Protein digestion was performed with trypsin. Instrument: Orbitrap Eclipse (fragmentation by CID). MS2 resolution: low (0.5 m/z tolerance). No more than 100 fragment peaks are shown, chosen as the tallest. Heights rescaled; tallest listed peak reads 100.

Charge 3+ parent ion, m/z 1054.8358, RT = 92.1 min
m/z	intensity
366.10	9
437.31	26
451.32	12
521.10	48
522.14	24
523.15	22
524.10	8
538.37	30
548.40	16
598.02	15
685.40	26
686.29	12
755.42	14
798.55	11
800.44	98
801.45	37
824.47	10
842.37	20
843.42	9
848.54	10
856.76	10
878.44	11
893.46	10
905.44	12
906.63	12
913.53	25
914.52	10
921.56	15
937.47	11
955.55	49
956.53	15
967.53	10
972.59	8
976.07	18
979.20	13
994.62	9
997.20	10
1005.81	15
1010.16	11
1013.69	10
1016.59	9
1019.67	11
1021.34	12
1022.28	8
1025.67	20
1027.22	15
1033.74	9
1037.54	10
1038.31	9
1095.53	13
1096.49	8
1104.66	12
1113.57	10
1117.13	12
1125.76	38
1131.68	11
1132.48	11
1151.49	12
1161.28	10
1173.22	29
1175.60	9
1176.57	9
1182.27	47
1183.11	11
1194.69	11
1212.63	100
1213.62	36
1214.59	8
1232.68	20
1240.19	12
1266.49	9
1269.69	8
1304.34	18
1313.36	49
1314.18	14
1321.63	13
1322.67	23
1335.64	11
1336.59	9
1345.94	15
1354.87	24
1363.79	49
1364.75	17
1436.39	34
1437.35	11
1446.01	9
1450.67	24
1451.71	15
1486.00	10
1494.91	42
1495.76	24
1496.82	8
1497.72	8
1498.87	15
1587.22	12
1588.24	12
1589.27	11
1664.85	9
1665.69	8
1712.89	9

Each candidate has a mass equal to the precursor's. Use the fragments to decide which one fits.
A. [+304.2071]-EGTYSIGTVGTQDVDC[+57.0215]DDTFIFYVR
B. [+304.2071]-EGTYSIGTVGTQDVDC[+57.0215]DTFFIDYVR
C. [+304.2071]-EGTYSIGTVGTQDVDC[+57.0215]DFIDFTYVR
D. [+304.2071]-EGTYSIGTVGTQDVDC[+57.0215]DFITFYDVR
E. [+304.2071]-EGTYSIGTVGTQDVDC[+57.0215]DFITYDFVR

C fits best. b and y ion matches: 19 for A, 19 for B, 22 for C, 20 for D and 20 for E.

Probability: 99%
Fragment assignments: 437.31 y3; 538.37 y4; 685.40 y5; 686.29 y5 isotope; 755.42 b4; 798.55 b13-H2O++; 800.44 y6; 801.45 y6 isotope; 842.37 b5; 843.42 b5 isotope; 913.53 y7; 955.55 b6; 956.53 b6 isotope; 976.07 y16++; 994.62 b16++ or b7-H2O; 1025.67 y17++; 1095.53 b8-H2O or y19-H2O++; 1104.66 y19++; 1113.57 b8; 1125.76 b18++; 1161.28 y20++; 1173.22 b19-H2O++; 1175.60 y9; 1182.27 b19++; 1194.69 b9-H2O; 1212.63 b9; 1213.62 b9 isotope; 1269.69 b10; 1313.36 b21++; 1335.64 y10; 1363.79 b22++; 1436.39 b23-H2O++; 1450.67 y11; 1451.71 y11 isotope; 1494.91 b24++; 1498.87 b12; 1664.85 y13; 1665.69 y13 isotope; 1712.89 b14